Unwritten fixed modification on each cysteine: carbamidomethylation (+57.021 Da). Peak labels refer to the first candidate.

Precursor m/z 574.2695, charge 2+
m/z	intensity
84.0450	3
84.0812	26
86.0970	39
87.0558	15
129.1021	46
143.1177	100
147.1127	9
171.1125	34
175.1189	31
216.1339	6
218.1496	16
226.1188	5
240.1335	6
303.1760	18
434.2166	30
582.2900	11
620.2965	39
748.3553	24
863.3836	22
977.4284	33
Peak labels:
175.1189  y1 +R
303.1760  y2 +Q
434.2166  y3 +M
620.2965  y4 +W
748.3553  y5 +Q
863.3836  y6 +D
977.4284  y7 +N
171.1125  b2 +GL
143.1177  a2
84.0450  Imm-Q-NH3
86.0970  Imm-L/I
87.0558  Imm-N
Peptide call: GLNDQWMQR (confident)
Modified residues: none; Formula: C48H74N16O15S; Intensity explained: 75%; Backbone bonds with an ion: 7 of 8; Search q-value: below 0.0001; Source protein: Adenosylmethionine-8-amino-7-oxononanoate aminotransferase (bioA, Q88D44); Residues whose order the peaks leave open: G1-L2

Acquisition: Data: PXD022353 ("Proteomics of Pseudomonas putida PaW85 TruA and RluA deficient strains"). The origin of the sample is Pseudomonas putida KT2440. Sample details: strain: PaW85 (KT2440 isogenic); material: whole cells; genotype: wild type; medium: M9 glucose + casamino acids; time: mid-log phase. Protease used: trypsin. Instrument for these spectra: LTQ Orbitrap XL.